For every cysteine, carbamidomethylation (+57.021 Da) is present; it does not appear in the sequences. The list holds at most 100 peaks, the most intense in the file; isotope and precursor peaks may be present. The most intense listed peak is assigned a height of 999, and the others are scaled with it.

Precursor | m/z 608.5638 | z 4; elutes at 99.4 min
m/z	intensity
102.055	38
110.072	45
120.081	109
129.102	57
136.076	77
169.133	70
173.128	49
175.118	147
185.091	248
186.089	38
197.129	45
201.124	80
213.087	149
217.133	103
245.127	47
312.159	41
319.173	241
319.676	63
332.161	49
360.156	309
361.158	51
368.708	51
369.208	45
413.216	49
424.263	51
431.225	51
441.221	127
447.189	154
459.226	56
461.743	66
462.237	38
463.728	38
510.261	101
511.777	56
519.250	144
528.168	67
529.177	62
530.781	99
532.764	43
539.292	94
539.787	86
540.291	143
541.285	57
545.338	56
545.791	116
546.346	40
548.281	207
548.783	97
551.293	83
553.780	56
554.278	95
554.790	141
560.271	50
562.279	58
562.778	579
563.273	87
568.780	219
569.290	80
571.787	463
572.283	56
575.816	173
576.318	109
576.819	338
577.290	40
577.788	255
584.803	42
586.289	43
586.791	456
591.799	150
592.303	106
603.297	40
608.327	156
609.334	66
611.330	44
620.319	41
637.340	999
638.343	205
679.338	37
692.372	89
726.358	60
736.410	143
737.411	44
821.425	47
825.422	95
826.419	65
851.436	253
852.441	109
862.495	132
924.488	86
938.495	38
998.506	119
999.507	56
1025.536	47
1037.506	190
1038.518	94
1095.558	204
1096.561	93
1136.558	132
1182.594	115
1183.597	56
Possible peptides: {"DPVARPGQSEVISPFDVPVHER": "almost certain"}
Modifications: none | Theoretical neutral mass: 2430.2292 Da | Intensity explained: 56% | Cleavages seen: 15 of 21 | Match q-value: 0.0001 | Source protein: Small ribosomal subunit protein uS4m (NAM9, P27929) | Location: 455-476
Fragment annotation: 637.34 is y5 | 360.16 is internal-PFD | 851.44 is y7 | 185.09 is a2 | 319.17 is y5 2+ | 568.78 is b11 2+ | 548.28 is y9 2+ | 638.34 is y5 isotope | 1095.56 is y9 | 1037.51 is b10 | 447.19 is internal-SPFD | 591.80 is y10 2+ | 213.09 is b2 | 175.12 is y1 | 519.25 is b10 2+ | 540.29 is y4 | 736.41 is y6 | 1136.56 is b11 | 441.22 is y3 | 998.51 is y8 | 1182.59 is y10 | 852.44 is y7 isotope | 120.08 is immonium F | 592.30 is y10 2+ isotope | 217.13 is internal-PF-CO | 530.78 is y19 4+ | 548.78 is y9 2+ isotope | 1038.52 is b10 isotope | 539.29 is b5 | 1096.56 is y9 isotope | 201.12 is internal-IS | 169.13 is internal-PV-CO | 319.68 is y5 2+ isotope | 459.23 is internal-PFDV | 999.51 is y8 isotope | 1183.60 is y10 isotope | 424.26 is internal-PVAR | 361.16 is internal-PFD isotope | 368.71 is y6 2+ | 560.27 is b11-NH3 2+ | 332.16 is internal-SPF | 173.13 is internal-IS-CO | 245.13 is internal-PF | 821.43 is b8 | 369.21 is y6 2+ isotope | 110.07 is immonium H | 197.13 is internal-PV | 737.41 is y6 isotope | 620.32 is y5-NH3 | 312.16 is b3 | 102.06 is immonium E | 186.09 is internal-GQ

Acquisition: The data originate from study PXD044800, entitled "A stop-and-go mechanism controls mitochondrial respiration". Species: Saccharomyces cerevisiae. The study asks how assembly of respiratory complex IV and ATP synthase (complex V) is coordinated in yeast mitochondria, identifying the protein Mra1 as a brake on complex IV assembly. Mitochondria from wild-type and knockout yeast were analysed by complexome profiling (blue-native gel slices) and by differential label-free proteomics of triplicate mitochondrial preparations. Sample conditions: material: mitochondria. Proteins were digested with trypsin. Tandem mass spectra were obtained on Orbitrap Exploris 480.